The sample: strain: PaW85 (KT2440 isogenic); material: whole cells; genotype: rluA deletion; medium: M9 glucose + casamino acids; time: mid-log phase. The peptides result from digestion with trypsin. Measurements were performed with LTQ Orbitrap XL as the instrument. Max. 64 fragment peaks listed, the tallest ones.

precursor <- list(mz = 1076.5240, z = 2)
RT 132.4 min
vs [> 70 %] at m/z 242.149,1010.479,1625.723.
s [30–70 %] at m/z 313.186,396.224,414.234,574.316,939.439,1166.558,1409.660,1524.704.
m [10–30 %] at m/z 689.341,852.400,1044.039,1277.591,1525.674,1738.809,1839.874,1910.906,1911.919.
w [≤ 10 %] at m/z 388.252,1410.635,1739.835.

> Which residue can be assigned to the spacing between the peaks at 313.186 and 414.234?
Difference 101.048, in line with threonine (T) (residue mass 101.048).

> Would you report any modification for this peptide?
The answer is no.

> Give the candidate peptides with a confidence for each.
IQATLTDDQGVASYDADQLK 99%

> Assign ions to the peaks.
388.252: y3, 574.316: y5, 689.341: y6, 852.400: y7, 939.439: y8, 1010.479: y9, 1166.558: y11, 1409.660: y13, 1524.704: y14, 1625.723: y15, 1738.809: y16, 1839.874: y17, 1910.906: y18, 242.149: b2, 313.186: b3, 414.234: b4, 1277.591: y12-NH3, 396.224: b4-H2O, 1911.919: y18 13C

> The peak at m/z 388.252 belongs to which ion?
At m/z 388.252: y3, corresponding to the last 3 residues (QLK), charge 1+.

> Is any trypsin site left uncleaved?
Missed cleavages: none.

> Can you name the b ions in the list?
b2, b3 and b4.